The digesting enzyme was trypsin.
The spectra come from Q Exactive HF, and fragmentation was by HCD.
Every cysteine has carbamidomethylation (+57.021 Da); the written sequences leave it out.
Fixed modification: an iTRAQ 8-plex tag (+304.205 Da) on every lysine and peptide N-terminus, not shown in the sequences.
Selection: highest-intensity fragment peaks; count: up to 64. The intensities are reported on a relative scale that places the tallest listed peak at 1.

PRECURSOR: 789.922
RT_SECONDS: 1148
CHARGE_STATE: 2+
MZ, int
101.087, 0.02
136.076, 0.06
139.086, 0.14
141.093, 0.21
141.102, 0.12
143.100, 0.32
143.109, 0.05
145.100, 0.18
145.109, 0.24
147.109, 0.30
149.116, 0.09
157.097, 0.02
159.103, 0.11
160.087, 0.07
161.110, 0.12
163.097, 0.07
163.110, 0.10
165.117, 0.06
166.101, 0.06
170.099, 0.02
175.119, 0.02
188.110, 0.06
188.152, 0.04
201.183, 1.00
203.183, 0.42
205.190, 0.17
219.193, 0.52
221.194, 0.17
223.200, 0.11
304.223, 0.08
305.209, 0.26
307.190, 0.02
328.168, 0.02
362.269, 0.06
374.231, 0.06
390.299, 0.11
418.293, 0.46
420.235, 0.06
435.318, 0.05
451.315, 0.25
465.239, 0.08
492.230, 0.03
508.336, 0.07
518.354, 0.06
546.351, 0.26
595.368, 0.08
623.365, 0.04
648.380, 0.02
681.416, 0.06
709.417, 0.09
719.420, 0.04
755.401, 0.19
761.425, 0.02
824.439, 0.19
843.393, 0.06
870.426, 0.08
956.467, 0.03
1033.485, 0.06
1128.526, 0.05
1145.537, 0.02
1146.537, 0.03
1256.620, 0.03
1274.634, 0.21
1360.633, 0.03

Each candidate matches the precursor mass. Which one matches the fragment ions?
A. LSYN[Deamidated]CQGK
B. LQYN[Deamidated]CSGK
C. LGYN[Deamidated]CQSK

B = LQYN[Deamidated]CSGK.

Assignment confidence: high
Annotated peaks: {"418.29": "b1+", "546.35": "b2+", "305.21": "whole tag", "451.32": "y1+", "755.40": "y4+", "824.44": "b4+", "390.30": "a1+", "709.42": "b3+", "870.43": "y5+", "595.37": "y3+", "508.34": "y2+", "136.08": "immonium Y", "518.35": "a2+", "1033.49": "y6+", "681.42": "a3+", "1128.53": "b7+"}